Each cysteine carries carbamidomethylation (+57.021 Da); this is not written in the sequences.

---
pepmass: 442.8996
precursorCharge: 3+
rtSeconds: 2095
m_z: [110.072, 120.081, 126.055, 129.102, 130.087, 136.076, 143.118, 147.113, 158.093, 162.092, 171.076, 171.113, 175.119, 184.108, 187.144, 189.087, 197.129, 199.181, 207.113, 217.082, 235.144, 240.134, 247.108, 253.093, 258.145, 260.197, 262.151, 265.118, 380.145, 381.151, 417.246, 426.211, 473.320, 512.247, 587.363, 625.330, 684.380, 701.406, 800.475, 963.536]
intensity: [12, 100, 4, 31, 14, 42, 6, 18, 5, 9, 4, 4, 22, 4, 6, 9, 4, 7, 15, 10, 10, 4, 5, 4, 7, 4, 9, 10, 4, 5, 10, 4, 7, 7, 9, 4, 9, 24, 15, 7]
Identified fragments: y1 +R = 175.119, y4 +GLK = 473.320, y5 +N = 587.363, y6 +N = 701.406, y7 +V = 800.475, y8 +Y = 963.536, y1-NH3 = 158.093, y6-NH3 = 684.380, a2 = 207.113, int. GL-CO = 143.118, int. GL = 171.113, int. SE-CO = 189.087, int. SE = 217.082, int. SEY = 380.145, Imm-F = 120.081, Imm-Y = 136.076
Rank 1: FSEYVNNGLKR (0.99)
Modifications: none; Formula: C59H91N17O18; Theoretical neutral mass: 1325.6728 Da; Mass error: +3.1 ppm; Cleavages seen: 6 of 10; Protein match: Mitochondrial import inner membrane translocase subunit Tim21 (Timm21, Q8CCM6); Location: 178-188; Protein's organism: Mus musculus; Measured neutral mass: 1325.677 Da; Residues whose order the peaks leave open: F1-E3, G8-K10

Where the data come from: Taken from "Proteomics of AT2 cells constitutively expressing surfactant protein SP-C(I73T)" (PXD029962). Sampled organism(s): Mus musculus. Conditions of this sample: strain: C57BL/6J; material: isolated lung alveolar type 2 cells; genotype: wild type (WT/CreERT). The peptides result from digestion with trypsin. Peptides were fragmented with HCD and the spectra were recorded on Q Exactive HF.